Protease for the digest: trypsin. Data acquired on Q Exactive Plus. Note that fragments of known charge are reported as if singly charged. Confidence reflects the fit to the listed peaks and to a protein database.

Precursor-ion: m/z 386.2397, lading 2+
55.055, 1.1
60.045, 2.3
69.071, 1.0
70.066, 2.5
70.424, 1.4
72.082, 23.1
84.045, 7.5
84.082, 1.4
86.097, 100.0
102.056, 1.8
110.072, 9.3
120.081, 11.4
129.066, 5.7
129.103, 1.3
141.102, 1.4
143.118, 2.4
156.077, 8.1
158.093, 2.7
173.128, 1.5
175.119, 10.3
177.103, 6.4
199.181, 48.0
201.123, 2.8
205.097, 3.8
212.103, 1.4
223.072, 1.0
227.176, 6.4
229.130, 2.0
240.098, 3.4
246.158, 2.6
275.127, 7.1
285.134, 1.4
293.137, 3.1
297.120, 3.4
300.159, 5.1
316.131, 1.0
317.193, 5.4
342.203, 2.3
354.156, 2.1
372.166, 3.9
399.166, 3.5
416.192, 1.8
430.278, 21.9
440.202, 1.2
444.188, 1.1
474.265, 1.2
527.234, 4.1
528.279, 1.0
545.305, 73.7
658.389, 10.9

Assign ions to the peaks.
86.10 (imm. L/I), 158.09 (y1-NH3), 175.12 (y1), 199.18 (a2), 227.18 (b2), 229.13 (y2-NH3), 246.16 (y2), 300.16 (DLA internal), 317.19 (y3), 342.20 (b3), 430.28 (y4), 528.28 (y5-NH3), 545.31 (y5), 658.39 (y6)

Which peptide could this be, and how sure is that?
LIDLAAR (confidence 99%)

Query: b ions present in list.
b2 and b3.